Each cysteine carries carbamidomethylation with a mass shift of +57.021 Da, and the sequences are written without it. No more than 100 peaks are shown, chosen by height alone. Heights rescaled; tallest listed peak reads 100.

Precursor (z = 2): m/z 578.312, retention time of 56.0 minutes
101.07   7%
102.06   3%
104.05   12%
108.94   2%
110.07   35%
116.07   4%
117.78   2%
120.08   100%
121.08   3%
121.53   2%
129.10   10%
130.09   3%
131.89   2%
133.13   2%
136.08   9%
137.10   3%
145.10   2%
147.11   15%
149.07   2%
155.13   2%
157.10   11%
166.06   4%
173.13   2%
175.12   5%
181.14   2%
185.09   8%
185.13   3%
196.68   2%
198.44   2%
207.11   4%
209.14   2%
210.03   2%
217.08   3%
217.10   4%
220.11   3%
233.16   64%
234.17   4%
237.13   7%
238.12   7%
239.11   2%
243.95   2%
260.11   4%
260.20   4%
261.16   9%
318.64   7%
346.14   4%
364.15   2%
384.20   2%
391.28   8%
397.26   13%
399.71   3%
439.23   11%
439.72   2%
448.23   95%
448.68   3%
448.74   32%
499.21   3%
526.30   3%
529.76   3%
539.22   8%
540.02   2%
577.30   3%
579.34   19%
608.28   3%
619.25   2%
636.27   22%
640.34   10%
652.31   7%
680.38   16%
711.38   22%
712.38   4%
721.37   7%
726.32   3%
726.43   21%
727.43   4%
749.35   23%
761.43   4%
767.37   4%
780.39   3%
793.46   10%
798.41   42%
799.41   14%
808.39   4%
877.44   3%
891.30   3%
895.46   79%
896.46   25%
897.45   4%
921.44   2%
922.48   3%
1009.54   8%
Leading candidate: FLPSANEHLK
Reliability: 0.99
Other possibilities: none found
Modified residues: none
Bonds covered: 8 of 9
Protein: Glutaredoxin-3 (GLRX3, O76003)
Protein positions: 121-130
Species: Homo sapiens
Measured neutral mass: 1154.609 Da
Residues whose order the peaks leave open: F1-L2
Fragment annotation: y1 +K (147.11), y2 +L (260.20), y3 +H (397.26), y4 +E (526.30), y5 +N (640.34), y6 +A (711.38), y7 +S (798.41), y7^2+ (399.71), y8 +P (895.46), y8^2+ (448.23), b2 +FL (261.16), y1-H2O (129.10), y1-NH3 (130.09), y7-H2O (780.39), y8-H2O (877.44), y8-H2O^2+ (439.23), y8-NH3^2+ (439.72), a2 (233.16), internal-PS-CO (157.10), internal-PS (185.09), internal-PSANE (499.21), internal-PSANEH (636.27), imm. E (102.06), imm. H (110.07), imm. F (120.08), imm. F M+1 (121.08), a2 M+1 (234.17), y8^2+ M+1 (448.74), y6 M+1 (712.38), y7 M+1 (799.41), y8 M+1 (896.46)

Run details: Species of origin: Homo sapiens. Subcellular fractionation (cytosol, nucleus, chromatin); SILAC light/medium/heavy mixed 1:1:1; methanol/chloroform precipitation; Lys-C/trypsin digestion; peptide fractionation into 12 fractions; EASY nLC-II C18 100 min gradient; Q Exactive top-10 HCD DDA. Recorded for this sample: material: cultured cells; method: SILAC triplex (light, medium, heavy), Q Exactive HCD DDA; mixed cell types: embryonic stem cells, embryonic stem cell-derived MSC, bone marrow-derived MSC; extract: nuclear protein fraction; fraction: 8. Ions fragmented via HCD.